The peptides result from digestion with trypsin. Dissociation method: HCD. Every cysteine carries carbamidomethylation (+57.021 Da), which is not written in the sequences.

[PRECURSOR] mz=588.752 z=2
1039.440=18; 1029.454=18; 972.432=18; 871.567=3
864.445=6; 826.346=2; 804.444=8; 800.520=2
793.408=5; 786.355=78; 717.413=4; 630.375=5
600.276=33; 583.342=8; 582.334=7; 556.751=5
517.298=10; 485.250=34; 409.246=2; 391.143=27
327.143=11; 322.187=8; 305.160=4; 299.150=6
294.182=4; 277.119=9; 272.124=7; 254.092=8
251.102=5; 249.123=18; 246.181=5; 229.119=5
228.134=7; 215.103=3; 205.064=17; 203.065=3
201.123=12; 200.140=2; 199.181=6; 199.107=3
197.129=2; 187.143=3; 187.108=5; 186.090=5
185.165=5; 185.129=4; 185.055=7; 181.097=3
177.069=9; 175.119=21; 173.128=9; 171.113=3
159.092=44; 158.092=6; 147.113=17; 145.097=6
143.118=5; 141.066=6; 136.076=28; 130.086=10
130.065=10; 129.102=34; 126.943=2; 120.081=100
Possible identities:
- M[+15.9949]GWWDYFR | near certain
Modified residues: oxidation on M1 | Chemical formula: C57H69N13O13S | Monoisotopic mass: 1175.4859 Da | Share of listed intensity explained: 60% | Precursor neutral mass: 1175.489 Da
Assignments:
| m/z | ion |
|---|---|
| 120.081 | Imm-F |
| 136.076 | Imm-Y |
| 141.066 | b2-CH4SO |
| 158.092 | y1-NH3 |
| 159.092 | Imm-W |
| 175.119 | y1 |
| 177.069 | a2 |
| 205.064 | b2 |
| 305.160 | y2-NH3 |
| 322.187 | y2 |
| 327.143 | b3-CH4SO |
| 391.143 | b3 |
| 485.250 | y3 |
| 556.751 | precursor-CH4SO^2+ |
| 600.276 | y4 |
| 786.355 | y5 |
| 972.432 | y6 |
| 1029.454 | y7 |